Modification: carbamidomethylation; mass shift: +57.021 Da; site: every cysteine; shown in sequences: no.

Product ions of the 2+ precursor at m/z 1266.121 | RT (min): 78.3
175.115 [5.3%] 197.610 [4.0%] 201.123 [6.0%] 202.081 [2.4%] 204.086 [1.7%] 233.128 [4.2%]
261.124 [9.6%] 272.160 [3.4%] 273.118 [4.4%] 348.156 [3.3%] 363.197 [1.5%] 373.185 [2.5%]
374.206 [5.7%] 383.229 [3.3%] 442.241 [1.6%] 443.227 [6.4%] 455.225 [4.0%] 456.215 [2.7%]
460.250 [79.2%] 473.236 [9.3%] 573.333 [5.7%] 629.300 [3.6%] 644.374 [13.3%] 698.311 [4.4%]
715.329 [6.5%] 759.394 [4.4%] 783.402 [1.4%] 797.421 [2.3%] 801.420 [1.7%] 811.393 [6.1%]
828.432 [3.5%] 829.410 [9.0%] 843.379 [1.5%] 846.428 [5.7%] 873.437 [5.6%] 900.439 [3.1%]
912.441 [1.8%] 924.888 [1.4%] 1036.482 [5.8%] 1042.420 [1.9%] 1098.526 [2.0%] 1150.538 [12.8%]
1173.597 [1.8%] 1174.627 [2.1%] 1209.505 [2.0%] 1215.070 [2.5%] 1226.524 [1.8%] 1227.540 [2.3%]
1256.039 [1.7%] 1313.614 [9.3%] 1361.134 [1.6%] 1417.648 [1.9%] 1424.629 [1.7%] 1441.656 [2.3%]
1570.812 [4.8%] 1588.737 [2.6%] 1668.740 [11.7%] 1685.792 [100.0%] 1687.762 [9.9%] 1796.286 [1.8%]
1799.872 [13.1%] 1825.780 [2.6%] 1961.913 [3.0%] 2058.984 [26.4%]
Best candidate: SIANSPYLPFQYNYNDAIPTSR [90%]
Formula: C115H167N29O36
Matched intensity: 79%
Backbone bonds with an ion: 15 of 21
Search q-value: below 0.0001
Source protein: Carboxylic ester hydrolase (SMACR_04514, A0A8S8ZFE9)
Position in protein: 276-297
Species: Sordaria macrospora
Order not shown by the fragments: S1-I2, N4-S5, Y7-L8, N13-Y14, T20-R22
Fragment annotation: 201.123: b2 | 202.081: NS internal | 233.128: PY-CO internal | 261.124: PY internal | 272.160: b3 | 273.118: ANS internal | 348.156: SPY internal | 363.197: y3 | 373.185: PFQ internal | 374.206: PYL internal | 383.229: AIPT internal | 442.241: y4-H2O | 443.227: y4-NH3 | 455.225: b5-H2O | 456.215: b5-NH3 | 460.250: y4 | 473.236: b5 | 573.333: y5 | 644.374: y6 | 715.329: b7-H2O | 759.394: y7 | 828.432: b8-H2O | 829.410: b8-NH3 | 846.428: b8 | 873.437: y8 | 1150.538: y10 | 1313.614: y11 | 1424.629: y12-NH3 | 1441.656: y12 | 1588.737: y13 | 1668.740: y14-NH3 | 1685.792: y14 | 1961.913: y16 | 2058.984: y17

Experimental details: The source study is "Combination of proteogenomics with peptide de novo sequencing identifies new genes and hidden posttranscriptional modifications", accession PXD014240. Species sampled: Sordaria macrospora. Experimental condition: strain: R19027 (wild type); genotype: wild type; genome: PRJNA391581; material: mycelium; time: 7 days; medium: BMM liquid medium; method: trypsin digestion, pH 8. Peptides were produced with trypsin as the protease.